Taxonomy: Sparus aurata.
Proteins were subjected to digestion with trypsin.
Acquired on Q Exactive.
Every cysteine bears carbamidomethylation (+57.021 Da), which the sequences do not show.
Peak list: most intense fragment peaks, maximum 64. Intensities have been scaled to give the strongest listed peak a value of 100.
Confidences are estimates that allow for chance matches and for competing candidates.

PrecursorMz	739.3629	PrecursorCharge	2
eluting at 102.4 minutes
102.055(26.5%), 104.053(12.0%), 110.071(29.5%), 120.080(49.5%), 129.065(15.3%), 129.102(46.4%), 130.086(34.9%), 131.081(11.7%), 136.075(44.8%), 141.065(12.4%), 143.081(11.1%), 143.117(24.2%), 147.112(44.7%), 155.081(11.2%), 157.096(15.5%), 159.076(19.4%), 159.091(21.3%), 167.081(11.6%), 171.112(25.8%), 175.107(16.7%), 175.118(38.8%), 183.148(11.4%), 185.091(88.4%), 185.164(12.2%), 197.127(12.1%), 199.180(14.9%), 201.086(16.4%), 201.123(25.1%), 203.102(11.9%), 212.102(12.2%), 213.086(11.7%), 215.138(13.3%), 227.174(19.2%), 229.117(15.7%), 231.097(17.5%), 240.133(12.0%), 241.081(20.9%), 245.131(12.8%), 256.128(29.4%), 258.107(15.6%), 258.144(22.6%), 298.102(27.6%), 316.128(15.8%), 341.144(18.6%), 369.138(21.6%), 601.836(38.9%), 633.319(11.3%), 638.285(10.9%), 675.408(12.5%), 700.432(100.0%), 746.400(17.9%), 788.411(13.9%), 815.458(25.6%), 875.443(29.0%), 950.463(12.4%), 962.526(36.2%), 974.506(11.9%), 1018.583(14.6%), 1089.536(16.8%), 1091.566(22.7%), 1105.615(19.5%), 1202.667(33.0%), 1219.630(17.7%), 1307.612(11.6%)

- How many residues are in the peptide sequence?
  13 residues long.

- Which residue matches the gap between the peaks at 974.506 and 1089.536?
  The gap is 115.030, which matches aspartate (D), residue mass 115.027.

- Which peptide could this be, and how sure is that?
  VASMDVELTVEER
Probability: 99%

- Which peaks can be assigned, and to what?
  175.118: y1; 875.443: y7; 102.055: immonium E; 171.112: b2; 143.117: a2; 258.144: b3; 746.400: y6; 1089.536: y9; 240.133: b3-18; 104.053: immonium M; 974.506: y8; 1307.612: y11; 633.319: y5

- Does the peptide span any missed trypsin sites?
  Zero.

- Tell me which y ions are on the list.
  y1, y5, y6, y7, y8, y9 and y11.

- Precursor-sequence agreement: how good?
  m/z calculated: 739.3638. Resulting error: -1.2 ppm.

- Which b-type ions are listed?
  b2 and b3.